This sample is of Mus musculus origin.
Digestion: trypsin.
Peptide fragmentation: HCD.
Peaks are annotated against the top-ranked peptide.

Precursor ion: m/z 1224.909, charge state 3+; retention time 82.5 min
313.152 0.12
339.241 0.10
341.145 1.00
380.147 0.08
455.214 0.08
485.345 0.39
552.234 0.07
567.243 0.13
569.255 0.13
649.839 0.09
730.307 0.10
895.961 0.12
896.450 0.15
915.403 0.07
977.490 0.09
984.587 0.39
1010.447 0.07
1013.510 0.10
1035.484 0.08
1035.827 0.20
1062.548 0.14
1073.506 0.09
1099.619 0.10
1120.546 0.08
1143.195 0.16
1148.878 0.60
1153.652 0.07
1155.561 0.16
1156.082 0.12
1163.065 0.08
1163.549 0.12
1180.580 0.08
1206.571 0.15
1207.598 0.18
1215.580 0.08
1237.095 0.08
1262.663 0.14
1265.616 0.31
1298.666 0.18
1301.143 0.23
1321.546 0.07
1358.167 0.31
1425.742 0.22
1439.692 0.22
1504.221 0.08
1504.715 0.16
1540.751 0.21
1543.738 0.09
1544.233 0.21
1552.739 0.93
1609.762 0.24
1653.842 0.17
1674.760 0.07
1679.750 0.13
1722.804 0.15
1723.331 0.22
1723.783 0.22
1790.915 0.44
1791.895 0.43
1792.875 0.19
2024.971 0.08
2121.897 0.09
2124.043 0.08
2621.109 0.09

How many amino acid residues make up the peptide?
32 residues long.

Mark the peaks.
internal PLK (339.24); internal PEN (341.15); b4 (455.21); y4 (485.35); b5-NH3 (552.23); internal PENPE (567.24); b5 (569.26); internal PENPEY (730.31); y15(2+) (895.96); y16(2+) (977.49); y9 (984.59); b18(2+) (1010.45); y18(2+) (1062.55); y10 (1099.62); y30(3+) (1148.88); y20(2+) (1155.56); y21(2+) (1237.10); y11 (1262.66); y22(2+) (1265.62); y23(2+) (1301.14); y24(2+) (1358.17); y12 (1425.74); y25(2+) (1439.69); y26(2+) (1504.22); y26(2+) iso1 (1504.72); y13 (1540.75); y27-H2O(2+) (1543.74); y27-NH3(2+) (1544.23); y27(2+) (1552.74); y28(2+) (1609.76); y14 (1653.84); y30(2+) (1722.80); y15 (1790.92); y17 (2024.97); y18 (2124.04)

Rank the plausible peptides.
VEPENPEYNAGYADVAYHLDYYDGNSLQPLKK
ID confidence: very high, 99%
Lower-ranked matches: -